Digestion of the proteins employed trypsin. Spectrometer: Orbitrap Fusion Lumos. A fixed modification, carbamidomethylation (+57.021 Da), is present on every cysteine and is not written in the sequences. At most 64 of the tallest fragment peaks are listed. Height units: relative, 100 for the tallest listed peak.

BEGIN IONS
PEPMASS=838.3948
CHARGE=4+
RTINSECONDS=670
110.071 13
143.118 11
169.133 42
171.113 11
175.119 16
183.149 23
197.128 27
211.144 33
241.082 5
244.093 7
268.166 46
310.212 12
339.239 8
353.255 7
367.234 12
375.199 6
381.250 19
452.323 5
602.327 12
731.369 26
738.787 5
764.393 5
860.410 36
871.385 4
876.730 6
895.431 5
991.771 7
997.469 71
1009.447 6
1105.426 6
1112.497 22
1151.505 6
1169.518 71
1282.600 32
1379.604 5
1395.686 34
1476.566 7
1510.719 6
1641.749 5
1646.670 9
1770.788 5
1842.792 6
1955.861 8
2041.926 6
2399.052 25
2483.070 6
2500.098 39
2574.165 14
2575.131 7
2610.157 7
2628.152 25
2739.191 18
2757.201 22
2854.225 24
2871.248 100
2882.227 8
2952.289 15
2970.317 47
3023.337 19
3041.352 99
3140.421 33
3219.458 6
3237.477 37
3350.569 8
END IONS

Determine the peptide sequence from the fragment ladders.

The precursor at m/z 838.3948 with charge 4+ has a neutral mass of 3349.550 Da.

y series (read from the C-terminus; start 19.018, water plus a proton):
y1 175.119: +156.101 = R
y3 375.199: +200.080 = a mass that would fit A + E
y5 602.327: +227.128 = a mass that would fit A + R, or L/I + N, or Q + V
y6 731.369: +129.042 = E
y7 860.410: +129.041 = E
y8 997.469: +137.059 = H
y9 1112.497: +115.028 = D
y10 1169.518: +57.021 = G
y11 1282.600: +113.082 = L/I
y12 1395.686: +113.086 = L/I
y13 1510.719: +115.033 = D
y14 1641.749: +131.030 = M
y15 1770.788: +129.039 = E
y17 2041.926: +271.138 = a mass that would fit D + R
y? 2399.052: +357.126 = an unassigned stretch
y? 2500.098: +101.046 = T
y? 2628.152: +128.054 = Q
y? 2757.201: +129.049 = E
y? 2871.248: +114.047 = N
y? 2970.317: +99.069 = V
y? 3041.352: +71.035 = A
y? 3140.421: +99.069 = V
y? 3237.477: +97.056 = P
Taking the last y ion from MH+ leaves 113.08 = L/I

b ladder as read from the N-terminus, with a proton (1.007) as the base:
b2 211.144: +210.137 = a mass that would fit L/I + P
b3 310.212: +99.068 = V
b4 381.250: +71.038 = A
b? 1955.861: +1574.611 = an unassigned stretch

Sequence with mass gaps: LPVAVNEQT(357.126 Da)(271.138 Da)EMDLLGDHEE(227.128 Da)(200.080 Da)R. L is written for L/I.

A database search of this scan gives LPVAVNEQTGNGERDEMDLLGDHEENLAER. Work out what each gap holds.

- GNGE: calculated 357.128, observed 357.126
- RD: calculated 271.128, observed 271.138
- NL: calculated 227.127, observed 227.128
- AE: calculated 200.080, observed 200.080
Whole peptide: calculated 3349.548 Da, measured 3349.550.

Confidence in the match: very strong
Peak identities:
Imm-H	110.07
VA-28 internal	143.12
PV-28 internal	169.13
VA internal	171.11
y(1)	175.12
a(2)	183.15
PV internal	197.13
b(2)	211.14
NE internal	244.09
PVA internal	268.17
b(3)	310.21
a(4)	353.26
PVAV internal	367.23
y(3)	375.20
b(4)	381.25
y(5)	602.33
y(6)	731.37
y(7)	860.41
y(23)^3	876.73
y(8)	997.47
y(9)	1112.50
y(10)-18	1151.51
y(10)	1169.52
y(11)	1282.60
y(12)	1395.69
y(13)	1510.72
y(14)	1641.75
y(15)	1770.79
b(18)	1955.86
y(17)	2041.93
y(21)	2399.05
y(22)-17	2483.07
y(22)	2500.10
y(23)-18	2610.16
y(23)	2628.15
y(24)-18	2739.19
y(24)	2757.20
y(25)-17	2854.23
y(25)	2871.25
y(26)-18	2952.29
y(26)	2970.32
y(27)-18	3023.34
y(27)	3041.35
y(28)	3140.42
y(29)-18	3219.46
y(29)	3237.48
p	3350.57